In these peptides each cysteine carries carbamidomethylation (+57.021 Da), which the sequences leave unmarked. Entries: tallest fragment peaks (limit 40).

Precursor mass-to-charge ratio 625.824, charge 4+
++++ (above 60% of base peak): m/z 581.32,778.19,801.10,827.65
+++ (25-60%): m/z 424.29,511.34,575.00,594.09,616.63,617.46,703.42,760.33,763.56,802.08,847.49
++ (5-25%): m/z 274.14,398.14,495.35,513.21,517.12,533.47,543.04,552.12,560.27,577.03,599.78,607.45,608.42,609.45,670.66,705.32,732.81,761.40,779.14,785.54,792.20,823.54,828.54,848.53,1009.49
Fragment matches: y5 = 517.12 | y7 = 703.42 | y8 = 760.33 | y9 = 847.49 | y9++ = 424.29 | b12++ = 670.66 | b15++ = 778.19 | b16++ = 827.65 | b21+++ = 705.32 | b24+++ = 785.54 | y13++ or b17+++ = 581.32 | y8 iso1 = 761.40 | y9 iso1 = 848.53
Peptide call: NKELAESGIHFIGTGVSGGEEGALK
Certainty: highly likely, 90%
Modified residues: none
Monoisotopic mass: 2499.2605 Da
Explained intensity: 40%
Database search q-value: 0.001
From protein: 6-phosphogluconate dehydrogenase, NADP(+)-dependent, decarboxylating (gndA, P80859)
Residues: 112-136
Species: Bacillus subtilis
Measured neutral mass: 2499.267 Da

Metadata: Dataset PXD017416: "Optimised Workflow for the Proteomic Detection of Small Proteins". Sampled organism(s): Bacillus subtilis subsp. subtilis str. 168. Peptides were generated by digestion with trypsin. Method used for fragmentation: CID. Fragment masses are of low resolution, good to about 0.5 m/z.